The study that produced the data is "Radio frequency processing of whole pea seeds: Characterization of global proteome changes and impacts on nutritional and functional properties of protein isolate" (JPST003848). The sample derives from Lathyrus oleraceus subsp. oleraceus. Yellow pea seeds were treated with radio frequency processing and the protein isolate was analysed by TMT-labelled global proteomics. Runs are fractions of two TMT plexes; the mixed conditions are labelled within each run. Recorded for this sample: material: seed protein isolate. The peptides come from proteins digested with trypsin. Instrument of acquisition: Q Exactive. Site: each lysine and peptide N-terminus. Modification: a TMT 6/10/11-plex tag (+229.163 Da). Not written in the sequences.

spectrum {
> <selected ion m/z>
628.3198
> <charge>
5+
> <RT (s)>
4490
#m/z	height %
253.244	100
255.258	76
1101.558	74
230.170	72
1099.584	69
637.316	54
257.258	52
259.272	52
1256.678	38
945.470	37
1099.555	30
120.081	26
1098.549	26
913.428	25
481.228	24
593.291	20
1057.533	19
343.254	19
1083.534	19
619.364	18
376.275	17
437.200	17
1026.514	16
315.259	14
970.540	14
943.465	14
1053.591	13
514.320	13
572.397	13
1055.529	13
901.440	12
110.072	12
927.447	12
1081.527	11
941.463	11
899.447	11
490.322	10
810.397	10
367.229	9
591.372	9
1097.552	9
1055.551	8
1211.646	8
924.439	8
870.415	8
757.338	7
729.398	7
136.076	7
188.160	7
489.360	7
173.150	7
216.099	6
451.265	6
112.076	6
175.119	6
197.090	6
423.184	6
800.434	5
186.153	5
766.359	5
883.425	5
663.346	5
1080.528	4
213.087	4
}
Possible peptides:
1) HVDDNELGLFAIFDGHAGHTVPDYLR, low
Neutral mass: 3136.563 Da
Ion assignments: immonium H at 110.072, immonium F at 120.081, immonium Y at 136.076, y1 at 175.119, cleaved tag at 230.170, b1 at 367.229, y3 at 451.265, y5 at 663.346, b5 at 810.397, b14-H2O++ at 899.447, y9 at 1057.533